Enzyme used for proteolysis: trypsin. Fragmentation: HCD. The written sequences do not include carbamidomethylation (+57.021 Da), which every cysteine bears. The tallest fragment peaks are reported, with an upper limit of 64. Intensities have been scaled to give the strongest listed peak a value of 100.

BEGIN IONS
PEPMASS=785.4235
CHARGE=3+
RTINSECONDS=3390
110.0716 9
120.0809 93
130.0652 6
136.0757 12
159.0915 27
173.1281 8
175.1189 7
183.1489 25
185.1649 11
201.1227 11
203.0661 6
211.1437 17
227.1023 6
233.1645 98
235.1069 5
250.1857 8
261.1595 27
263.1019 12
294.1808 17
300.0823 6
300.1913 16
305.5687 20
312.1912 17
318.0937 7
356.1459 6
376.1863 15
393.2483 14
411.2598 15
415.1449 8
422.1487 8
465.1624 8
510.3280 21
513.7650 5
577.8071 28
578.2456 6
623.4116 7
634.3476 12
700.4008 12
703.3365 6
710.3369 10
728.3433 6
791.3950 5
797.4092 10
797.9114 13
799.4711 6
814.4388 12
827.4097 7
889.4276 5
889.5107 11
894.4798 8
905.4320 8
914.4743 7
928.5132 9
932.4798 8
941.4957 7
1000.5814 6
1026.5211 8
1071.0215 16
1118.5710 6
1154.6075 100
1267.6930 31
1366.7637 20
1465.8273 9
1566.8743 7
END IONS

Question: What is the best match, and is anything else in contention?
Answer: LFDSDPITVVLPEEVSK[Label:13C(6)]DNPK[Label:13C(6)] (0.99)

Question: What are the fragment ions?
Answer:
immonium F	120.0809
TV-CO internal	173.1281
PI-CO internal	183.1489
TV internal	201.1227
DS internal	203.0661
PI internal	211.1437
PE internal	227.1023
a2	233.1645
FD-CO internal	235.1069
y2	250.1857
b2	261.1595
FD internal	263.1019
PIT-H2O internal	294.1808
DSD-H2O internal	300.0823
TVV internal	300.1913
PIT internal	312.1912
DSD internal	318.0937
PEE internal	356.1459
b3	376.1863
PITV internal	411.2598
DSDP internal	415.1449
FDSD internal	465.1624
PITVV internal	510.3280
y10++	577.8071
b5	578.2456
PITVVL internal	623.4116
y11++	634.3476
y6	700.4008
y7	799.4711
b8	889.4276
y8	928.5132
y10	1154.6075
y11	1267.6930
y12	1366.7637
y13	1465.8273
y14	1566.8743

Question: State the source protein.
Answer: Clusterin (Clu, Q06890), residues 408 to 428.

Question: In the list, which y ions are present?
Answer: y2, y6, y7, y8, y10, y11, y12, y13 and y14.

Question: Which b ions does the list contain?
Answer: b2, b3, b5 and b8.